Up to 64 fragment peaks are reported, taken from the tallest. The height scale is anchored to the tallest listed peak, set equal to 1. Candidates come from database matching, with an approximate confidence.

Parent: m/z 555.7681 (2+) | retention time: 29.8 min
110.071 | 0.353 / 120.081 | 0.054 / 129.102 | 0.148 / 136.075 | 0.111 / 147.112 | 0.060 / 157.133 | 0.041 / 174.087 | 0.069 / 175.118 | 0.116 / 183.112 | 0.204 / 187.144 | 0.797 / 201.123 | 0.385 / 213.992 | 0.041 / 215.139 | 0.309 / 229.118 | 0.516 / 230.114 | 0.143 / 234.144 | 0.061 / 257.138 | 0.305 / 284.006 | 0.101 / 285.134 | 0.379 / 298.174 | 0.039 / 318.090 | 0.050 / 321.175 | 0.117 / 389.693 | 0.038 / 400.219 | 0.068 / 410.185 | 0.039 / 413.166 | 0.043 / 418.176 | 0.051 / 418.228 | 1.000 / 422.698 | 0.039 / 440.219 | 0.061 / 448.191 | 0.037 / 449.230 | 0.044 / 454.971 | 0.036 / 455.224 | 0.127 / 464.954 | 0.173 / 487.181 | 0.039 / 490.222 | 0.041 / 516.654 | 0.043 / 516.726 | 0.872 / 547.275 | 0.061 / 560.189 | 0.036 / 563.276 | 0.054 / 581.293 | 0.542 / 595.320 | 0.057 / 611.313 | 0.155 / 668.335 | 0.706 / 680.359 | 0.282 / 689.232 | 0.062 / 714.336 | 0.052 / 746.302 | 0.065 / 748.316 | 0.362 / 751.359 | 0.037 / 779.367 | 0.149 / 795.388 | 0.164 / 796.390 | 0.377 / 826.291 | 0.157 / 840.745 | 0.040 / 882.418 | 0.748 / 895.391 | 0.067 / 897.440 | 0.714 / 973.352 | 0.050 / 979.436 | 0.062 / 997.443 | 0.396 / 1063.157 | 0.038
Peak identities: 147.112 [y1]; 234.144 [y2]; 321.175 [y3]; 418.228 [y4]; 581.293 [y5]; 680.359 [y6]; 795.388 [y7]; 882.418 [y8]; 997.443 [y9]; 229.118 [b2]; 129.102 [y1-18]; 400.219 [y4-18]; 563.276 [y5-18]; 979.436 [y9-18]; 490.222 [y9-18^2]; 413.166 [b4-18]; 201.123 [a2]; 318.090 [int DSD]; 136.075 [Y immonium]
Assignment: LDSDVYPSSK - near certain
Share of listed intensity explained: 39%; Cleavages seen: 9 of 9; Organism: Homo sapiens

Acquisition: The sample was obtained from Homo sapiens. The digesting enzyme was trypsin. Peptides were fragmented with HCD.